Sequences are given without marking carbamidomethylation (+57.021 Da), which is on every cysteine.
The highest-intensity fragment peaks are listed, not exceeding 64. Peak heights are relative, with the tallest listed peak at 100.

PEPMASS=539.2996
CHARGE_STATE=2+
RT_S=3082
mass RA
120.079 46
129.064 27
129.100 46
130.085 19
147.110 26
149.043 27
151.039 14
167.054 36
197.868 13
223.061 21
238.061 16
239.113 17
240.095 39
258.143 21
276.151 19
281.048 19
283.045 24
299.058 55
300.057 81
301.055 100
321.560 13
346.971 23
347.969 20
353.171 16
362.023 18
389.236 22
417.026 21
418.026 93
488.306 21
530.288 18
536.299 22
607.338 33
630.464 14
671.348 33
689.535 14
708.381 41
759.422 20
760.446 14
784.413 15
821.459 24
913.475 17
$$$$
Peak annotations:
129.100: y1-H2O
120.079: immonium F
708.381: y6
240.095: b2-NH3
607.338: y5
147.110: y1
821.459: y7
389.236: y3
536.299: y4
258.143: y2-H2O
130.085: y1-NH3
276.151: y2
530.288: prec-H2O(2+)
239.113: b2-H2O
Proposed peptide: QQLTAFLEK [confident]
Mods: none; Mass error: -1.8 ppm; Matched intensity: 33%; Observed mass: 1076.585 Da

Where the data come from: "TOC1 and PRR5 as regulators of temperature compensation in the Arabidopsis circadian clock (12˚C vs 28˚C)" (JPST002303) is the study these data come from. Sample organism: Arabidopsis thaliana. enzyme=trypsin. Mass spectrometer Orbitrap Exploris 480, fragmentation HCD.